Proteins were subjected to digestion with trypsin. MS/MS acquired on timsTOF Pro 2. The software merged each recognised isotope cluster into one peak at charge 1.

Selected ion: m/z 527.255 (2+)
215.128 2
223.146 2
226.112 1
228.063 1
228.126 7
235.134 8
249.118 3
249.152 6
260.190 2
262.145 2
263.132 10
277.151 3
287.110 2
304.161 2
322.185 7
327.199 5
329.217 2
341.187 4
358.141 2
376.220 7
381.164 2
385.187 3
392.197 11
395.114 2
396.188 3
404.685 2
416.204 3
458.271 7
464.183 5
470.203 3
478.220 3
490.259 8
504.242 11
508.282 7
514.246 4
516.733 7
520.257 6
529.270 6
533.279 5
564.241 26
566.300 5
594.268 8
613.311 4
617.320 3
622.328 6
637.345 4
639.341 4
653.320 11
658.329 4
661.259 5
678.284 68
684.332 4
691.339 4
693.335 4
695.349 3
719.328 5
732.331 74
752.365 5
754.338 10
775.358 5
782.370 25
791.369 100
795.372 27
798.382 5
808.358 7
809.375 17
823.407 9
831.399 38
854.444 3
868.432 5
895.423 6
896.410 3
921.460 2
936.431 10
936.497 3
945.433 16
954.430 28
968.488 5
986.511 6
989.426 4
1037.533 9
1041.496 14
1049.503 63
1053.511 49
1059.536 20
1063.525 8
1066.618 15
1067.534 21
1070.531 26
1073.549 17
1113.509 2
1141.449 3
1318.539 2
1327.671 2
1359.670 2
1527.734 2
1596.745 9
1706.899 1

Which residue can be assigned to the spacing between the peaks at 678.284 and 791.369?
The match is leucine or isoleucine (L/I): gap 113.085, residue mass 113.084.

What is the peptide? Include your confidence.
VYLNGDGMGK
Conf.: confident
Close rivals: none

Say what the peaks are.
376.220 -> b3+ | 392.197 -> y4+ | 396.188 -> y8++ | 490.259 -> b4+ | 529.270 -> b5-H2O+ | 564.241 -> y6+ | 661.259 -> y7-NH3+ | 678.284 -> y7+ | 691.339 -> a7+ | 719.328 -> b7+ | 791.369 -> y8+ | 954.430 -> y9+

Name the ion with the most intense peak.
The m/z 791.369 peak is y8+, meaning the last 8 residues (LNGDGMGK), charge 1+.